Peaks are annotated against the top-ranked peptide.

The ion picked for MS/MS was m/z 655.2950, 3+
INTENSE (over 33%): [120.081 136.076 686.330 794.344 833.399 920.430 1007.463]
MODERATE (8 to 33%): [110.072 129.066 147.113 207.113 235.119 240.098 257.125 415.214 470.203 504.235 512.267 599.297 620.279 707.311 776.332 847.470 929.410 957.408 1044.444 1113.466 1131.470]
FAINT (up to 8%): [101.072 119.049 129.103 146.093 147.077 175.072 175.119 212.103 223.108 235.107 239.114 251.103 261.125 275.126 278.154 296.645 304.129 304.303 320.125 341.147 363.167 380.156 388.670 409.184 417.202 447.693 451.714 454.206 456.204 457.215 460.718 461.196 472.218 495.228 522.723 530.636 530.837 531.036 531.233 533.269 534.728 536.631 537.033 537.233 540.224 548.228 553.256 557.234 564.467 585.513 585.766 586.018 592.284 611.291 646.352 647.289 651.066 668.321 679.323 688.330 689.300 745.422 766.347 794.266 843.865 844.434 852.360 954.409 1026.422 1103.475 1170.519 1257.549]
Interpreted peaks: 147.11 -> y1; 278.15 -> y2; 415.21 -> y3; 512.27 -> y4; 599.30 -> y5; 686.33 -> y6; 833.40 -> y7; 417.20 -> y7 2+; 920.43 -> y8; 460.72 -> y8 2+; 1007.46 -> y9; 504.24 -> y9 2+; 1170.52 -> y10; 585.77 -> y10 2+; 1257.55 -> y11; 457.22 -> b4; 620.28 -> b5; 707.31 -> b6; 794.34 -> b7; 957.41 -> b8; 1044.44 -> b9; 522.72 -> b9 2+; 1131.47 -> b10; 843.87 -> b15 2+; 129.10 -> y1-H2O; 261.13 -> y2-NH3; 668.32 -> y6-H2O; 451.71 -> y8-H2O 2+; 495.23 -> y9-H2O 2+; 689.30 -> b6-H2O; 776.33 -> b7-H2O; 388.67 -> b7-H2O 2+; 470.20 -> b8-H2O 2+; 1026.42 -> b9-H2O; 1113.47 -> b10-H2O; 557.23 -> b10-H2O 2+; 592.28 -> a5; 766.35 -> a7; 929.41 -> a8; 1103.48 -> a10; 147.08 -> internal-SS-CO; 175.07 -> internal-SS; 207.11 -> internal-SF-CO; 223.11 -> internal-YS-CO; 235.11 -> internal-SF; 235.12 -> internal-PH; 251.10 -> internal-YS; 409.18 -> internal-SSPH; 110.07 -> immonium H; 120.08 -> immonium F; 136.08 -> immonium Y
First choice: GRENYSSYSSFSSPHMK
Estimated confidence: confident, 99%
Other candidates: -
Elemental formula: C84H122N24O29S
Monoisotopic mass: 1962.8530 Da
Matched intensity: 78%
Backbone bonds with an ion: 13 of 16
Protein's organism: Homo sapiens
Measured neutral mass: 1962.863 Da
Order taken from the database: G1-N4

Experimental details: Sample species: Homo sapiens. Sample details: strain: U2OS; material: cells; method: Q Exactive HF; fraction: F4. Proteins were digested with trypsin. Fragmentation was done with HCD.